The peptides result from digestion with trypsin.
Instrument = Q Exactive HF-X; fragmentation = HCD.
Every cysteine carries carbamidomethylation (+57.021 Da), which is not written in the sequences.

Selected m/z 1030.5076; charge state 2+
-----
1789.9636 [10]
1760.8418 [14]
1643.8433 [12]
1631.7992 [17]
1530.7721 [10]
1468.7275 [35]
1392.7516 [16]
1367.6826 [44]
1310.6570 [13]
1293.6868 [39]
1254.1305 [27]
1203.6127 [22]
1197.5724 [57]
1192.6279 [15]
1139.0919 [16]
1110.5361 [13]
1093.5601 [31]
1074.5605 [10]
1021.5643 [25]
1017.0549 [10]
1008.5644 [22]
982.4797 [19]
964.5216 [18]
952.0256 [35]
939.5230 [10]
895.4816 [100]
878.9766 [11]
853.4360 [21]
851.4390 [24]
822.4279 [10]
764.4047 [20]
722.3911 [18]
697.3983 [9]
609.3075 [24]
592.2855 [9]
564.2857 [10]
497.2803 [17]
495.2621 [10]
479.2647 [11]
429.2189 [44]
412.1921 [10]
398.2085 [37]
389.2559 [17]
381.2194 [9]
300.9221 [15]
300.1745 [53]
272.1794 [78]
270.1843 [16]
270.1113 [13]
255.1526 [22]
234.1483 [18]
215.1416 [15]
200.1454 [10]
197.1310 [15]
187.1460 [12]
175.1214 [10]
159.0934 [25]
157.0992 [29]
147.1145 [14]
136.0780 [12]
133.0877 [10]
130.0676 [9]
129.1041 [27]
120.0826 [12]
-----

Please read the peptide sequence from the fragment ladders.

The neutral mass calculated from the precursor m/z 1030.5076 and charge 2+ is 2059.001 Da.

y ions read from the C-terminal end; the starting point is water plus a proton (19.018):
y1 147.1145: +128.0967 = K
y2 234.1483: +87.0338 = S
y3 381.2194: +147.0711 = F
y4 495.2621: +114.0427 = N
y5 609.3075: +114.0454 = N
y6 722.3911: +113.0836 = L/I
y7 853.4360: +131.0449 = M
y8 982.4797: +129.0437 = E
y9 1110.5361: +128.0564 = Q
y10 1197.5724: +87.0363 = S
y11 1310.6570: +113.0846 = L/I
y12 1367.6826: +57.0256 = G
y13 1468.7275: +101.0449 = T
y14 1631.7992: +163.0717 = Y
y15 1760.8418: +129.0426 = E
From the last y ion to the intact peptide (MH+): 299.17 = possibly L/I + W

b ladder from the N-terminus, baseline proton = 1.007:
b2 300.1745: +299.1672 = possibly L/I + W
b3 429.2189: +129.0444 = E
b4 592.2855: +163.0666 = Y

That gives [299.1672 Da]EYTGLSQEMLNNFSK; these steps do not settle the rest. Each L may be isoleucine.

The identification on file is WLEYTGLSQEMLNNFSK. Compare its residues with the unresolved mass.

Gap 299.1672 -> WL (299.163)
Whole peptide: calculated 2058.972 Da, measured 2059.001.

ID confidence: firm
Labelled peaks: 147.11 y(1), 234.15 y(2), 381.22 y(3), 495.26 y(4), 609.31 y(5), 722.39 y(6), 853.44 y(7), 982.48 y(8), 1110.54 y(9), 1197.57 y(10), 1310.66 y(11), 1367.68 y(12), 1468.73 y(13), 1631.80 y(14), 1760.84 y(15), 300.17 b(2), 429.22 b(3), 592.29 b(4), 129.10 y(1)-H2O, 272.18 a(2), 564.29 a(4), 120.08 imm. F, 136.08 imm. Y, 159.09 imm. W